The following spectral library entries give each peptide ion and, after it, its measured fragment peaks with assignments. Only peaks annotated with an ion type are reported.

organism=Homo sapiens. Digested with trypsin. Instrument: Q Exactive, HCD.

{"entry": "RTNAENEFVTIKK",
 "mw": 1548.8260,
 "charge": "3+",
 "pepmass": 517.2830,
 "mzs": [120.081, 129.102, 130.087, 147.113, 187.144, 201.087, 201.124, 215.139, 216.098, 219.149, 226.082, 242.187, 244.093, 247.144, 257.197, 258.157, 275.208, 278.130, 286.644, 294.708, 330.182, 343.234, 343.665, 348.193, 368.243, 372.199, 388.292, 408.186, 415.241, 423.758, 443.237, 489.340, 489.785, 511.606, 544.283, 555.253, 570.398, 572.279, 588.408, 658.326, 669.294, 686.321, 735.476, 787.364, 798.341, 815.364, 846.509, 864.521, 945.405, 961.541, 962.431, 978.561],
 "intensities": [100, 69, 13, 22, 32, 5, 8, 14, 3, 10, 13, 12, 12, 6, 10, 6, 37, 3, 3, 6, 8, 3, 3, 10, 3, 27, 15, 13, 19, 3, 78, 54, 3, 6, 14, 7, 10, 83, 52, 3, 3, 66, 38, 23, 11, 69, 3, 11, 12, 3, 19, 11],
 "ion": ["F immonium", "y1-H2O", "y1-NH3", "y1", "internal TI-CO", "internal AE", "internal VT", "internal TI", "internal TN", "internal FV-CO", "internal EN-H2O", "internal IK", "internal EN", "internal FV", "y2-H2O", "b2", "y2", "b5-NH3++", "b5++", "y5++", "internal FVT-H2O", "internal TIK", "b6++", "internal FVT", "y6++", "b3", "y3", "b7++", "a4", "y7-H2O++", "b4", "y4", "y8++", "precursor-NH3+++", "a5", "b5-NH3", "y5-H2O", "b5", "y5", "a6", "b6-NH3", "b6", "y6", "a7", "b7-NH3", "b7", "y7-H2O", "y7", "b8-NH3", "y8-NH3", "b8", "y8"]}
Assignment confidence: 99%